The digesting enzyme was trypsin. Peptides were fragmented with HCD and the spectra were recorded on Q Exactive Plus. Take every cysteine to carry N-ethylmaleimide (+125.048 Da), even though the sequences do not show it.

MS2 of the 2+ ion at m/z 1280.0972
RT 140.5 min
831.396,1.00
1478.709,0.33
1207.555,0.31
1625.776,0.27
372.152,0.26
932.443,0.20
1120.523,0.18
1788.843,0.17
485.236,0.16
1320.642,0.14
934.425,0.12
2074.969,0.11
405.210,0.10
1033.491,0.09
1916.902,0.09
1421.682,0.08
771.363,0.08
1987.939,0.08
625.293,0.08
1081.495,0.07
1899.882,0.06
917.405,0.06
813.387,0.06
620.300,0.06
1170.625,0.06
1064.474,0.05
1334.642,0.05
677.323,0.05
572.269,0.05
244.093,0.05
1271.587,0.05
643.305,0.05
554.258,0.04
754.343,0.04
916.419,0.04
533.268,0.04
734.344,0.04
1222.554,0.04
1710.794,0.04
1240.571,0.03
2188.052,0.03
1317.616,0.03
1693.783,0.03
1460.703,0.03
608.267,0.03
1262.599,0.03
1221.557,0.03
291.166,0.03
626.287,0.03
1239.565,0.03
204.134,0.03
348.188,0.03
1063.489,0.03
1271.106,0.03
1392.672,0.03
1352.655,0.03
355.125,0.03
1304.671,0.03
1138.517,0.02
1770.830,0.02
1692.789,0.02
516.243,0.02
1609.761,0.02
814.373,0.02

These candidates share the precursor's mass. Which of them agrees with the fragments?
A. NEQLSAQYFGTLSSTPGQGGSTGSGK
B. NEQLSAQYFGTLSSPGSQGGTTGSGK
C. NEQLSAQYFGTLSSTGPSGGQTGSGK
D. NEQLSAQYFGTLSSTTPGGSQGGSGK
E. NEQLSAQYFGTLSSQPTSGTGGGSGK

Candidate D. Tally of matched b and y ions: 28 for A, 27 for B, 28 for C, 34 for D and 29 for E.

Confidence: confident
Peak annotations:
ion	m/z
y10	831.396
y17	1478.709
y14	1207.555
y18	1625.776
b3	372.152
y11	932.443
y13	1120.523
y19	1788.843
b4	485.236
y15	1320.642
b8	934.425
y22	2074.969
y5	405.210
y12	1033.491
y20	1916.902
y16	1421.682
b7	771.363
y21	1987.939
b6-H2O	625.293
b9	1081.495
y20-NH3	1899.882
b8-NH3	917.405
y18 2+	813.387
y7	620.300
b9-NH3	1064.474
b12-H2O	1334.642
y8	677.323
b5	572.269
b2	244.093
precursor-NH3 2+	1271.587
b6	643.305
b5-H2O	554.258
b7-NH3	754.343
b8-H2O	916.419
y6	533.268
y9	734.344
b11-H2O 13C	1222.554
b16-H2O	1710.794
b11 13C	1240.571
y23	2188.052
y17-H2O	1460.703
b11-H2O	1221.557
y3	291.166
b11	1239.565
y2	204.134
y4	348.188
b9-H2O	1063.489
precursor-H2O 2+	1271.106
b12	1352.655
b3-NH3	355.125
b10	1138.517
y19-H2O	1770.830
y6-NH3	516.243
b15-H2O	1609.761
y10-NH3	814.373